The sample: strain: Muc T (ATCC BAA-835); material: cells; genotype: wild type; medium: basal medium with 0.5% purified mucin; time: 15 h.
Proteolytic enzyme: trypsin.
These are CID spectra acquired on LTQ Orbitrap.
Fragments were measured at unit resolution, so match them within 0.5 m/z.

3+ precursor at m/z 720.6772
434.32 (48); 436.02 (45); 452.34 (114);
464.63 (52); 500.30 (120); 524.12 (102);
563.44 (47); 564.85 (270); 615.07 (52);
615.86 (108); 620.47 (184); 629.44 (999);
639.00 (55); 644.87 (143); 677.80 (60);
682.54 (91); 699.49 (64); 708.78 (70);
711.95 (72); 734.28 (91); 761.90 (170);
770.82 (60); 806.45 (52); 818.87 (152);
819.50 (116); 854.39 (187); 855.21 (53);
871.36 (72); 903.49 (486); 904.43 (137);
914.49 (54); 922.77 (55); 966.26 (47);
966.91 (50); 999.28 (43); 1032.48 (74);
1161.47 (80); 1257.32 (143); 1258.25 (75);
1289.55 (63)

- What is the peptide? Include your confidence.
  1. DLSHAPLHGAEEPSVGEVC[+57.0215]R - 99%

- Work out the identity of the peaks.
  y(3) (434.32), y(8)++ or b(13)+++ (452.34), b(9)++ (464.63), b(10)++ (500.30), b(5) (524.12), b(11)++ (564.85), y(17)+++ (615.86), b(12)-H2O++ or y(5) (620.47), b(12)++ (629.44), y(18)+++ (644.87), b(13)++ (677.80), y(19)+++ (682.54), b(7) (734.28), y(7) (806.45), y(15)++ (818.87), y(16)++ (854.39), b(8) (871.36), y(8) (903.49), y(8) M+1 (904.43), y(17)++ (922.77), b(10) (999.28), y(9) (1032.48), y(10) (1161.47), b(12) (1257.32), b(12) M+1 (1258.25), y(12) (1289.55)